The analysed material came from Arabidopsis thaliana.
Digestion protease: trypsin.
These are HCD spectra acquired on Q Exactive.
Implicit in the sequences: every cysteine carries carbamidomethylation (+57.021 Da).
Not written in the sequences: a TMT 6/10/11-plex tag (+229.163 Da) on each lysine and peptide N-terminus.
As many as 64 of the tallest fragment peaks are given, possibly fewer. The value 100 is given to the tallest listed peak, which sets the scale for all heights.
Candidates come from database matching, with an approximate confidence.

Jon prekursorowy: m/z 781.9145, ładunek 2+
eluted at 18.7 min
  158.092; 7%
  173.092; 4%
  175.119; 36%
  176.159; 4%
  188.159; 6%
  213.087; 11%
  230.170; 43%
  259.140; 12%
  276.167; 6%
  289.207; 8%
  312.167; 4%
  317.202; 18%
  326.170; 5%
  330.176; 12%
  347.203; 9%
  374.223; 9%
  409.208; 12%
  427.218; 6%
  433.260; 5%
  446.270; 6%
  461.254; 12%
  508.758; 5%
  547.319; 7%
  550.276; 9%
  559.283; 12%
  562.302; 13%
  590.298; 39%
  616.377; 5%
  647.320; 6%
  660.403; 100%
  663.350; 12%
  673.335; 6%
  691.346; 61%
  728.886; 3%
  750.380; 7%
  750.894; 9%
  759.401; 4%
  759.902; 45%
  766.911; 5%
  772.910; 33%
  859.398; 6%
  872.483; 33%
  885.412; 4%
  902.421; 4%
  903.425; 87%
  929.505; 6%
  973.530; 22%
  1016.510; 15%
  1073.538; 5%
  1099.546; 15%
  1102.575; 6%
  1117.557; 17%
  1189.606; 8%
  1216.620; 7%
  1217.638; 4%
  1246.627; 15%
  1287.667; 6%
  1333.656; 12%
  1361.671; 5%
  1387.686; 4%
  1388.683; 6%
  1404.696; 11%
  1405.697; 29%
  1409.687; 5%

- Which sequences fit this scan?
  1. SGSETPDLTVATR (0.99)

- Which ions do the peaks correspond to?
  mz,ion
175.12,y1
276.17,y2
347.20,y3
446.27,y4
547.32,y5
660.40,y6
872.48,y8
973.53,y9
1102.58,y10
1189.61,y11
1246.63,y12
317.20,b1
374.22,b2
461.25,b3
590.30,b4
691.35,b5
903.43,b7
1016.51,b8
1117.56,b9
1216.62,b10
1287.67,b11
158.09,y1-NH3
259.14,y2-NH3
330.18,y3-NH3
673.34,b5-H2O
885.41,b7-H2O
1099.55,b9-H2O
289.21,a1
433.26,a3
562.30,a4
663.35,a5
772.91,precursor-H2O++
173.09,internal-AT
213.09,internal-PD
326.17,internal-PDL
427.22,internal-TPDL
230.17,cleaved tag